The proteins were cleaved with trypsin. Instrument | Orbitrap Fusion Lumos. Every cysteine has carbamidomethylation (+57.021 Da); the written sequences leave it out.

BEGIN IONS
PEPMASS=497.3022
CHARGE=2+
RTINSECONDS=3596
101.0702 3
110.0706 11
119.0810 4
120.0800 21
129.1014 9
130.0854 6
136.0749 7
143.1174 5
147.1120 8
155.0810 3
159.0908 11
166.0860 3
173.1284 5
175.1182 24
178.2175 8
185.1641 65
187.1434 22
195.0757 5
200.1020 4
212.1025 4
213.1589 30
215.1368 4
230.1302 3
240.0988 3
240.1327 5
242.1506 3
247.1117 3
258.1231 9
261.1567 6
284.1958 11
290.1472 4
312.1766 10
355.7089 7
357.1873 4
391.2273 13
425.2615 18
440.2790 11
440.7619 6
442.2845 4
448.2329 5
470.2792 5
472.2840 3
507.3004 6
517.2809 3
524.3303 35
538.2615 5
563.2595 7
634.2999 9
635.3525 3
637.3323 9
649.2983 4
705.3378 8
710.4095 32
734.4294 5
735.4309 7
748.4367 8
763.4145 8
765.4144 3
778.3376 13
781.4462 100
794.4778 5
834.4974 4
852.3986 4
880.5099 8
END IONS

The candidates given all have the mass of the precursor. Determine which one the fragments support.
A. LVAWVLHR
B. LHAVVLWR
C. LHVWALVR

(A)
Count of matched b and y ions: 13 for A, 3 for B and 3 for C.

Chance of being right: 0.99
Fragment assignments: 781.4462 -> y6; 185.1641 -> a2; 524.3303 -> y4; 710.4095 -> y5; 213.1589 -> b2; 175.1182 -> y1; 425.2615 -> y3; 391.2273 -> y6++; 110.0706 -> imm(H); 159.0908 -> imm(W); 284.1958 -> b3; 312.1766 -> y2; 258.1231 -> internal-AW; 880.5099 -> y7; 355.7089 -> y5++; 507.3004 -> y4-NH3; 440.7619 -> y7++; 470.2792 -> b4; 442.2845 -> a4; 230.1302 -> internal-AW-CO